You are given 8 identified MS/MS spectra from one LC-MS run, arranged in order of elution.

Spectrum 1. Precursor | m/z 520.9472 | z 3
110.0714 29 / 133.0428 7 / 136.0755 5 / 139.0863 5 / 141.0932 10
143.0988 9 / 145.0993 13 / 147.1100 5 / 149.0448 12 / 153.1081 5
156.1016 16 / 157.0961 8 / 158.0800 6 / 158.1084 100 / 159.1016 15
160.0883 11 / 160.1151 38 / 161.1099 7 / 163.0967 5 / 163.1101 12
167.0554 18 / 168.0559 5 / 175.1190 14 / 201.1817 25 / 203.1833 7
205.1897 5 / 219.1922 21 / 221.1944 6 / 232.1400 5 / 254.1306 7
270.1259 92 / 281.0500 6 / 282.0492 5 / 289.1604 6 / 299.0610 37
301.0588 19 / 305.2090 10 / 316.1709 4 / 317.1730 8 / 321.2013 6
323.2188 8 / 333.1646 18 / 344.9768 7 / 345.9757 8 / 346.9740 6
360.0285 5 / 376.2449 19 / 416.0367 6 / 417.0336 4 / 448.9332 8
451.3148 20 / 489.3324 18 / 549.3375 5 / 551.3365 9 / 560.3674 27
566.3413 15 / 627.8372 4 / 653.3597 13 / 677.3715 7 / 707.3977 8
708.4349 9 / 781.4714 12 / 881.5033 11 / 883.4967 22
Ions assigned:
b3 560.3674
y1 451.3148
b1 376.2449
b2 489.3324
y2 566.3413
tag ion 305.2090
b4 707.3977
C(cam) immonium 133.0428
y3-NH3 677.3715
Candidate: [iTRAQ8plex]-ALAM[Oxidation]C[Carbamidomethyl]QDK[iTRAQ8plex] (prob. 90%)
Formula: C51[13C]14H113N17[15N]2O20S2 | Precursor error: -4.1 ppm | Share of listed intensity explained: 15% | Taxon: Penaeus vannamei | Precursor neutral mass: 1559.820 Da | Residues the ladder does not order: C5-Q6

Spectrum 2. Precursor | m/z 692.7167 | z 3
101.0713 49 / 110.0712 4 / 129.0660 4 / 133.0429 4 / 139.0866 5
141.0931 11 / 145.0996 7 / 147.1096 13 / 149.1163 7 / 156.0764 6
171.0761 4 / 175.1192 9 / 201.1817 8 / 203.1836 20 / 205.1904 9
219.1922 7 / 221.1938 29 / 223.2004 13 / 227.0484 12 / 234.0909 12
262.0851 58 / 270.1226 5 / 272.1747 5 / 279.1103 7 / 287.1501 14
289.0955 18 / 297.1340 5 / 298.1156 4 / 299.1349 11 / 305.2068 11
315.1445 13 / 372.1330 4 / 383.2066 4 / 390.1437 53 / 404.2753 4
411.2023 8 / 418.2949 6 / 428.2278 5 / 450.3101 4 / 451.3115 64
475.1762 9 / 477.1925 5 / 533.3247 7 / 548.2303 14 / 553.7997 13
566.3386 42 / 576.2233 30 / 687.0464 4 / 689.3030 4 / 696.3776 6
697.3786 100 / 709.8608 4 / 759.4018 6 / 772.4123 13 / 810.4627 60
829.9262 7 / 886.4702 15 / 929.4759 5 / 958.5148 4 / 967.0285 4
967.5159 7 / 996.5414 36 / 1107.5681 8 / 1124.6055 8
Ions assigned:
y14++ 772.4123
y1 175.1192
b2 533.3247
y15++ 829.9262
b1 418.2949
b11++ 759.4018
precursor-NH3+++ 687.0464
b10++ 709.8608
Candidate: [iTRAQ8plex]-IDVSNNRGEEVLATVR (prob. 90%)
Formula: C80[13C]7H150N27[15N]O30 | Precursor error: +0.2 ppm | Share of listed intensity explained: 6% | Precursor neutral mass: 2075.128 Da | Residues the ladder does not order: V3-E10, L12-V15

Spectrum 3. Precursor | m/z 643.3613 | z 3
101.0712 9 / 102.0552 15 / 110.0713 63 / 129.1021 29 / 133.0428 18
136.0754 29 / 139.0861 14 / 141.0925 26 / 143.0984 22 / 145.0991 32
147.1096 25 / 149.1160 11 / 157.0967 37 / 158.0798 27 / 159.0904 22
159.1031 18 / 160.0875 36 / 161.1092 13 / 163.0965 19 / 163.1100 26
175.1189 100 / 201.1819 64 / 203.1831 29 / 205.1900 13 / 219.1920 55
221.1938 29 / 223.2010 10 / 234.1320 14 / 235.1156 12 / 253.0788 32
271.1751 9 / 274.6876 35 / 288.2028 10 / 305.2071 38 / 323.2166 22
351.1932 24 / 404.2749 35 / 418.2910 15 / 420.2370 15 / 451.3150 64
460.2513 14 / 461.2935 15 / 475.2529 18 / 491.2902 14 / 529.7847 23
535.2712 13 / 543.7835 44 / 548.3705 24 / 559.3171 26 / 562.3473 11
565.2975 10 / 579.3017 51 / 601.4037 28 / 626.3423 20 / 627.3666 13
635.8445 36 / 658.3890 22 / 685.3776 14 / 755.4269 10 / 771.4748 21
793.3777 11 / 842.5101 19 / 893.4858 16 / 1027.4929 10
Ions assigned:
y1 175.1189
H immonium 110.0713
b7++ 579.3017
b6++ 543.7835
b8++ 635.8445
y5 559.3171
y6 658.3890
y7 771.4748
y8 842.5101
b5++ 475.2529
b1 420.2370
E immonium 102.0552
b9++ 685.3776
y4 460.2513
b6-NH3++ 535.2712
Candidate: [iTRAQ8plex]-DRPFEHALVVGIDR (prob. 99%)
Formula: C79[13C]7H138N25[15N]O24 | Precursor error: +2.0 ppm | Share of listed intensity explained: 29% | Taxon: Penaeus vannamei | Precursor neutral mass: 1927.062 Da | Residues the ladder does not order: R2-E5, G11-D13

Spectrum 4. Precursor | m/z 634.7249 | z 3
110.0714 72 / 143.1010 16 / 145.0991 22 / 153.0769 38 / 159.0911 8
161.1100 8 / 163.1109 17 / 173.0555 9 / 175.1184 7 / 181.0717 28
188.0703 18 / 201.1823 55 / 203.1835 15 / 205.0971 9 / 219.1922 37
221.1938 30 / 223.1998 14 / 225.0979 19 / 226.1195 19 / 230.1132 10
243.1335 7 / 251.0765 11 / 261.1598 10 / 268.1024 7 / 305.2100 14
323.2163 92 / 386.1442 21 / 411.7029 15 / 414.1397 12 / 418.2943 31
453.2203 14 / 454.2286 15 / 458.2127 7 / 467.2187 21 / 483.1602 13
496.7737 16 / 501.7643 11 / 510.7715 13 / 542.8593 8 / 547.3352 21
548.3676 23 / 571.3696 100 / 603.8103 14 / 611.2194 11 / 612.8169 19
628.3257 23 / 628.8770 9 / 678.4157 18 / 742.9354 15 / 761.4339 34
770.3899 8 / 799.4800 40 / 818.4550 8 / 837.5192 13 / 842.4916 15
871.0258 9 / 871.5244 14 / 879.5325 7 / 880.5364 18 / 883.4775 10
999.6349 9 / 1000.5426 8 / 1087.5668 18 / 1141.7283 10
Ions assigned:
y8++ 571.3696
b4 761.4339
b1 418.2943
y2 548.3676
b2 547.3352
y10++ 678.4157
y11++ 742.9354
tag ion 305.2100
y8 1141.7283
y9++ 628.8770
y7++ 542.8593
b5 818.4550
Candidate: [iTRAQ8plex]-LEVDGPGLLRPK[iTRAQ8plex] (prob. 99%)
Formula: C72[13C]14H148N22[15N]2O23 | Precursor error: -1.6 ppm | Share of listed intensity explained: 23% | Taxon: Penaeus vannamei | Precursor neutral mass: 1901.153 Da | Residues the ladder does not order: P6-R10, P11-K12

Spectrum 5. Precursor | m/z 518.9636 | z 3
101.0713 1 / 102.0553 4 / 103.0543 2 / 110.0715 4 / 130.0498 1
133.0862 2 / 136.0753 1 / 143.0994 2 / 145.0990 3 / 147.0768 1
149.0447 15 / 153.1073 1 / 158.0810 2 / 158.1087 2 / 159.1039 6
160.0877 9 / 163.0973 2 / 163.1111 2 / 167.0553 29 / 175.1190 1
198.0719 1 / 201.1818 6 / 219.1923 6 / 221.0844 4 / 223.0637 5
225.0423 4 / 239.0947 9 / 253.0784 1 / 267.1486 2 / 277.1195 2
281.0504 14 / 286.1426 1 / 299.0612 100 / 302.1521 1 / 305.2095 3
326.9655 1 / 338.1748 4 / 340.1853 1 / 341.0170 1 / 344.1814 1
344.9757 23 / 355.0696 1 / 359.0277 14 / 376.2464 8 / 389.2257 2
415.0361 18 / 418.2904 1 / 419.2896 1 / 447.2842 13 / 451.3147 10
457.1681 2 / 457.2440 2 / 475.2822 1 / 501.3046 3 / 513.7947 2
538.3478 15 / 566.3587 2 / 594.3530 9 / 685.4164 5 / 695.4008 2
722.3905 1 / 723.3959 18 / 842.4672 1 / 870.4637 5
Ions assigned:
b4 723.3959
y2 538.3478
b2 447.2842
y1 451.3147
b3 594.3530
b1 376.2464
y3 685.4164
b5 870.4637
E immonium 102.0553
tag ion 305.2095
a4 695.4008
a3 566.3587
a2 419.2896
a5 842.4672
Candidate: [iTRAQ8plex]-AAFEFFSK[iTRAQ8plex] (prob. 99%)
Formula: C61[13C]14H111N15[15N]2O18 | Precursor error: -0.9 ppm | Share of listed intensity explained: 23% | Taxon: Penaeus vannamei | Precursor neutral mass: 1553.869 Da | Residues the ladder does not order: none

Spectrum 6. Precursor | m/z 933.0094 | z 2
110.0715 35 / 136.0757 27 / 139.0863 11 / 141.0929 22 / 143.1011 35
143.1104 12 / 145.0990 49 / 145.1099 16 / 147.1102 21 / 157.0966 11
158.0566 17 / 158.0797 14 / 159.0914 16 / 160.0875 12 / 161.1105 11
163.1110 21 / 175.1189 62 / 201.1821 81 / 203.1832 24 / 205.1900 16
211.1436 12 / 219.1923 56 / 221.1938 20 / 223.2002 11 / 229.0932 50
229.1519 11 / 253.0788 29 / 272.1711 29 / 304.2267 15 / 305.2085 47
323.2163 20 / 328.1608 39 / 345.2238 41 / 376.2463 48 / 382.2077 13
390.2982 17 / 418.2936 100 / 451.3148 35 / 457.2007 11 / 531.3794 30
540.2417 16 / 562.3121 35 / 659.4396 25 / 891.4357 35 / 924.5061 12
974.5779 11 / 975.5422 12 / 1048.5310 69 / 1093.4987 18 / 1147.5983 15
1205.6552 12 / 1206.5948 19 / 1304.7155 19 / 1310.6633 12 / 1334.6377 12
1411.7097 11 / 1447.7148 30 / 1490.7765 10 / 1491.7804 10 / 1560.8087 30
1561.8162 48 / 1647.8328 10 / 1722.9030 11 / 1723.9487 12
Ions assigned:
b1 418.2936
y1 175.1189
y3 345.2238
y8 891.4357
y13 1447.7148
b2 531.3794
b3 659.4396
b9 1304.7155
y10 1093.4987
a1 390.2982
y12 1334.6377
b6 974.5779
Candidate: [iTRAQ8plex]-LLQLSDAQMTDVAR (prob. 99%)
Formula: C72[13C]7H137N22[15N]O26S | Precursor error: +0.6 ppm | Share of listed intensity explained: 24% | Taxon: Penaeus vannamei | Precursor neutral mass: 1864.004 Da | Residues the ladder does not order: S5-D6, A7-M9, T10-D11, V12-A13

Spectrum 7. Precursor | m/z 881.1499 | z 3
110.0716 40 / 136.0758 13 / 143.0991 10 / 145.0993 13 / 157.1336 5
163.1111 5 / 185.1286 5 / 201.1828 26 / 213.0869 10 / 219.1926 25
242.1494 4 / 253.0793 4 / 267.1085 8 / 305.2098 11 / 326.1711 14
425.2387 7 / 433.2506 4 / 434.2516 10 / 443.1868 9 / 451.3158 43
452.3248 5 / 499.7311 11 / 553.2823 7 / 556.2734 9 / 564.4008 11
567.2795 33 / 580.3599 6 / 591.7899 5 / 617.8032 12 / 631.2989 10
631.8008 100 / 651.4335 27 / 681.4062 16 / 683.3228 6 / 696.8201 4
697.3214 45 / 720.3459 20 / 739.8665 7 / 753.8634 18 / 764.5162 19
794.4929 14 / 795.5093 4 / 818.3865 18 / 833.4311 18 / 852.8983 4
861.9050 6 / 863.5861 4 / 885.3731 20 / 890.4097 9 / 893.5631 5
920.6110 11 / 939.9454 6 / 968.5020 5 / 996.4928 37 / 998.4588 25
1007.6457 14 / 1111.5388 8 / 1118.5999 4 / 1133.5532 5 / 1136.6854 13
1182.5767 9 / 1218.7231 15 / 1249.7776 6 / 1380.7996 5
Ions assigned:
y1 451.3158
b6 998.4588
b5 885.3731
y3 681.4062
y8 1218.7231
y4 794.4929
tag ion 305.2098
b8 1182.5767
b7 1111.5388
y2 580.3599
y5 893.5631
Candidate: [iTRAQ8plex]-SM[Oxidation]C[Carbamidomethyl]ADLIALQPDLVITEK[iTRAQ8plex] (prob. 99%)
Formula: C101[13C]14H197N27[15N]2O36S2 | Precursor error: -1.9 ppm | Share of listed intensity explained: 19% | Taxon: Penaeus vannamei | Precursor neutral mass: 2640.428 Da | Residues the ladder does not order: S1-D5, L9-Q10, P11-L13

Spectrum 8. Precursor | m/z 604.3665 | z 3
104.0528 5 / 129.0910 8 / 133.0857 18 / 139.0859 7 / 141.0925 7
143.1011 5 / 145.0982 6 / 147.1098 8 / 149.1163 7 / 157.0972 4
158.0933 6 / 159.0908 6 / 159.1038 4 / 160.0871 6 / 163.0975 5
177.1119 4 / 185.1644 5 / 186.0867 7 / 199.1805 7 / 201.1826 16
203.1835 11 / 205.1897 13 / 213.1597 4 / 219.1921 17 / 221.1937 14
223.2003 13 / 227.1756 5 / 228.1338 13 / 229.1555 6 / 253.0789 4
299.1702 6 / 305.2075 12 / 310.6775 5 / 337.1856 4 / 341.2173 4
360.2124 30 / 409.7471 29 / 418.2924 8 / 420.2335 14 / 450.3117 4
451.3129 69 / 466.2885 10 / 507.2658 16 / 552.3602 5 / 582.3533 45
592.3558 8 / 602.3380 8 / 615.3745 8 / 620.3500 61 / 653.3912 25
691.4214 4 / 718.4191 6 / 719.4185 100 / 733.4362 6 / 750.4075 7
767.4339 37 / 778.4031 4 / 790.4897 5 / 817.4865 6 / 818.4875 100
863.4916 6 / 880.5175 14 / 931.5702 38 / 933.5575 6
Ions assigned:
b4 719.4185
b5 818.4875
y1 451.3129
b3 620.3500
y2 582.3533
b6 931.5702
y4 767.4339
y3 653.3912
b2 507.2658
b1 420.2335
y5 880.5175
int IN 228.1338
tag ion 305.2075
b3-H2O 602.3380
a3 592.3558
int NA 186.0867
y4-NH3 750.4075
int II-CO 199.1805
int INA 299.1702
y5-NH3 863.4916
int II 227.1756
int IV-CO 185.1644
M immonium 104.0528
a5 790.4897
int IV 213.1597
int IIN 341.2173
a4 691.4214
Candidate: [iTRAQ8plex]-DSIVVIINAMK[iTRAQ8plex] (prob. 99%)
Formula: C67[13C]14H143N19[15N]2O22S | Precursor error: -3.9 ppm | Share of listed intensity explained: 66% | Taxon: Penaeus vannamei | Precursor neutral mass: 1810.078 Da | Residues the ladder does not order: none

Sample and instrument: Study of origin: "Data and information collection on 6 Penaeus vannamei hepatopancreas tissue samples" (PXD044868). The sample originates from Penaeus vannamei. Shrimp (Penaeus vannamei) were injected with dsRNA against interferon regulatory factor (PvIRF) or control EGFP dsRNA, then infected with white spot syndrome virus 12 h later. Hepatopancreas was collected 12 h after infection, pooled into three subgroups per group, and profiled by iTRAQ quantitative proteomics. Sample conditions: material: hepatopancreas; treatment: white spot syndrome virus infection; time: 12 h post infection. Proteins were proteolysed with trypsin. Spectra from Q Exactive HF.